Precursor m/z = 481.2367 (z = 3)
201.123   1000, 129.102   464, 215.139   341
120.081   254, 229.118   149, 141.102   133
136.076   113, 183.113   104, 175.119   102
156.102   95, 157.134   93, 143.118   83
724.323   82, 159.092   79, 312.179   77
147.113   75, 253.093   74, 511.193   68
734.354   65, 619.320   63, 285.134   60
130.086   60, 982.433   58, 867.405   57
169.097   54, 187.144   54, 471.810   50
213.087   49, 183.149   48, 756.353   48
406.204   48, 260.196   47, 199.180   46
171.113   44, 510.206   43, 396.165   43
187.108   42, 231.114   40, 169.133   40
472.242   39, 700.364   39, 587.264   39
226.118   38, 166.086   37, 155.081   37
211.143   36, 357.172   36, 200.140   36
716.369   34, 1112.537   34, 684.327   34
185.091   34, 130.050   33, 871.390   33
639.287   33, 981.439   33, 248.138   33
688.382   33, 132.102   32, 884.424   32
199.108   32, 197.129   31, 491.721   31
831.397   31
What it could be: {"DIQFHDKLDDPV": "80%"}
Annotation: 120.081 -> imm F | 197.129 -> y2-H2O+ | 201.123 -> a2+ | 215.139 -> y2+ | 229.118 -> b2+ | 472.242 -> int. DKLD | 867.405 -> b7-NH3+ | 884.424 -> b7+ | 1112.537 -> b9+

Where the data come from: Peptides were generated by digestion with trypsin. Instrument: Q Exactive.